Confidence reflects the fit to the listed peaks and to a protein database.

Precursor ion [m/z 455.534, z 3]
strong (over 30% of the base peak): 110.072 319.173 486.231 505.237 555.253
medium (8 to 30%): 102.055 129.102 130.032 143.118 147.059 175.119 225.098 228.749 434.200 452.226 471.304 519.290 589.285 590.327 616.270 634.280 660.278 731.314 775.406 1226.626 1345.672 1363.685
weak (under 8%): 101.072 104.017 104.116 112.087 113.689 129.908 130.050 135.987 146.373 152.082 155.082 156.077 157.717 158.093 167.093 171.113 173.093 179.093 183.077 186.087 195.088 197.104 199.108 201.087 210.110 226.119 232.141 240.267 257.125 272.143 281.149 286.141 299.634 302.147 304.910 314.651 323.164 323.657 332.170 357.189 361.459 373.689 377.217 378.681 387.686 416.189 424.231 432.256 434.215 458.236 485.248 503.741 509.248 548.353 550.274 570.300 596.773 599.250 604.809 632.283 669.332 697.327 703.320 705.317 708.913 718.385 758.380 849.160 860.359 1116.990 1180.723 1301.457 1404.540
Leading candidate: REAEC(+71.04)AEADSGR [very likely, 90%]
Mods: propionamide on C5
Molecular formula: C51H85N19O23S
Bonds covered: 9 of 11
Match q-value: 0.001
Measured neutral mass: 1363.580 Da
Residues the ladder does not order: R1-A3
Matched peaks:
| m/z | ion |
|---|---|
| 102.055 | imm(E) |
| 112.087 | imm(R-NH3) |
| 158.093 | y1-NH3 |
| 175.119 | y1 |
| 232.141 | y2 |
| 302.147 | y3-NH3 |
| 319.173 | y3 |
| 357.189 | b3 |
| 416.189 | y4-H2O |
| 434.200 | y4 |
| 458.236 | a4 |
| 486.231 | b4 |
| 505.237 | y5 |
| 616.270 | y6-H2O |
| 632.283 | a5 |
| 634.280 | y6 |
| 660.278 | b5 |
| 703.320 | a6 |
| 705.317 | y7 |
| 731.314 | b6 |
| 860.359 | b7 |

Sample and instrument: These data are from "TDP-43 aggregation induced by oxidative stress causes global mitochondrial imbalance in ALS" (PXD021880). The sample under study is from Mus musculus. The proteins were cleaved with trypsin. Instrument used: Q Exactive HF. Charge deconvolution was applied to those fragments whose charge was readable.